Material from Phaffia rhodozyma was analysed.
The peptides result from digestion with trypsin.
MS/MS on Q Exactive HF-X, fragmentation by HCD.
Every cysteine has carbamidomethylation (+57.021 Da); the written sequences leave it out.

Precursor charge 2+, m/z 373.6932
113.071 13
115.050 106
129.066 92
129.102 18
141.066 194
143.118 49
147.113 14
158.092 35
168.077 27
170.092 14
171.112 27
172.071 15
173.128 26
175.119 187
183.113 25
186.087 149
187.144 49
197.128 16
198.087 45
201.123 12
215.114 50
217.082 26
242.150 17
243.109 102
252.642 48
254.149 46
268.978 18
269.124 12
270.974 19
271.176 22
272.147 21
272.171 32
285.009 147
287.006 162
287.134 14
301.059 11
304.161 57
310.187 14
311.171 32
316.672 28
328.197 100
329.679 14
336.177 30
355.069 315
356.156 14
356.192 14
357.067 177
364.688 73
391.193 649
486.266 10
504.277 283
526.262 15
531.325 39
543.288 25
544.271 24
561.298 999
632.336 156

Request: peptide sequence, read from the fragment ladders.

The 2+ precursor ion, m/z 373.6932, has neutral mass 745.372 Da.

Start at 19.018 (water plus a proton) and follow the y series from the C-terminus:
y1 175.119: +156.101 = R
y2 304.161: +129.042 = E
y3 391.193: +87.032 = S
y4 504.277: +113.084 = L/I
y5 561.298: +57.021 = G
y6 632.336: +71.038 = A
Between the last y ion and the whole peptide (MH+): 114.04 = a mass that would fit N, or G + G

b series, N-terminal residue first, counted from a proton (1.007):
b 115.050: +114.043 = a mass that would fit N, or G + G
b 186.087: +71.037 = A
b 243.109: +57.022 = G
b 356.192: +113.083 = L/I
Interval from the last b ion to the full peptide (MH+ less H2O): 372.18 = a mass that would fit W + W

These steps get as far as [114.043 Da]AGLSER, leaving the gaps open. L stands for leucine or isoleucine, which have the same mass.

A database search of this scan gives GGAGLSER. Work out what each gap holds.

Gap 114.043 -> GG (114.043)
The peptide's calculated mass is 745.372 Da.

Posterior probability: 0.99
Interpreted peaks:
  115.050 b2
  129.066 int GA
  143.118 int GL-28
  158.092 a3
  168.077 b3-18
  171.112 int GL
  173.128 int LS-28
  175.119 y1
  183.113 int LS-18
  186.087 b3
  201.123 int LS
  215.114 a4
  217.082 int SE
  242.150 int AGL
  243.109 b4
  252.642 y4^2+
  272.147 y5-18^2+
  287.134 y2-17
  304.161 y2
  316.672 y6^2+
  328.197 a5
  336.177 y7-18^2+
  356.192 b5
  364.688 parent-18^2+
  391.193 y3
  486.266 y4-18
  504.277 y4
  543.288 y5-18
  544.271 y5-17
  561.298 y5
  632.336 y6